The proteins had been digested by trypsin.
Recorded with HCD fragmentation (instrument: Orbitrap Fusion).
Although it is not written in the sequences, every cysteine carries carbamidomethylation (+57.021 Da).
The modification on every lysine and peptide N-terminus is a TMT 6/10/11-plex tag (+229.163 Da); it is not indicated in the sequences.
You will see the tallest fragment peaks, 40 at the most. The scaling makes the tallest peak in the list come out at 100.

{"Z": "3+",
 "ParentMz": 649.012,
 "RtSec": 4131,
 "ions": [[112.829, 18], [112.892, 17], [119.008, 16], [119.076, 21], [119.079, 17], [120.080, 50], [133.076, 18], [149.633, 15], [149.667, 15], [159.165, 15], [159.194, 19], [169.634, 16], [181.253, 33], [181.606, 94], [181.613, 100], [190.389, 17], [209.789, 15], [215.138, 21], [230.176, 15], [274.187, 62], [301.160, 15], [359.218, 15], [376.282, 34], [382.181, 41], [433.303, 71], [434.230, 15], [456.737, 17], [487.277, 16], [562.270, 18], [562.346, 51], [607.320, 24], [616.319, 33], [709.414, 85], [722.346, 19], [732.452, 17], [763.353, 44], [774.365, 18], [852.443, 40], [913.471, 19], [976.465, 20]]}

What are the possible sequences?
EQEM(+15.99)VNFLFEGK, probability 99%

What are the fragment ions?
y4 at 709.41; y2 at 433.30; y3 at 562.35; Imm-F at 120.08; b4 at 763.35; y1 at 376.28; b3 at 616.32; b6 at 976.47; b2 at 487.28; b1 at 359.22

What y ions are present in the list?
y1, y2, y3 and y4.

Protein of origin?
Probable Fe(2+)-trafficking protein (yggX, P0A8P4), residues 67 to 78.